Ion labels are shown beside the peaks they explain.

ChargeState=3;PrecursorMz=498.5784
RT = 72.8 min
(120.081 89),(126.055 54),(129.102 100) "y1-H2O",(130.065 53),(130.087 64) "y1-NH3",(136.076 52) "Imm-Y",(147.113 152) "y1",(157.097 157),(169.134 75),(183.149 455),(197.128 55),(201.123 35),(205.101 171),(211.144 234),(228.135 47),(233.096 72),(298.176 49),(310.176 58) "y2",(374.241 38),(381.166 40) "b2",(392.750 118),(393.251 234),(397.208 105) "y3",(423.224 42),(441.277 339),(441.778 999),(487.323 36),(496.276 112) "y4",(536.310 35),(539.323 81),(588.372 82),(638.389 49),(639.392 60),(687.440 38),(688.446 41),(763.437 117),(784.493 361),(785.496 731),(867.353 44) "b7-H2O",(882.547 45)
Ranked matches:
- [Carbamidomethyl]-WHWSSGSLVSYK (less likely, 35%)
- anything else (more likely than not, 65%)
Observed mass: 1492.713 Da

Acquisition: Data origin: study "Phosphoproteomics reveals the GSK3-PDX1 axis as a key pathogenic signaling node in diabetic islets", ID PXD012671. The study covers Homo sapiens and Mus musculus. Sample details: material: pancreatic islets. Proteins were proteolysed with trypsin. Mass spectrometer: Q Exactive. Fragmentation method: HCD.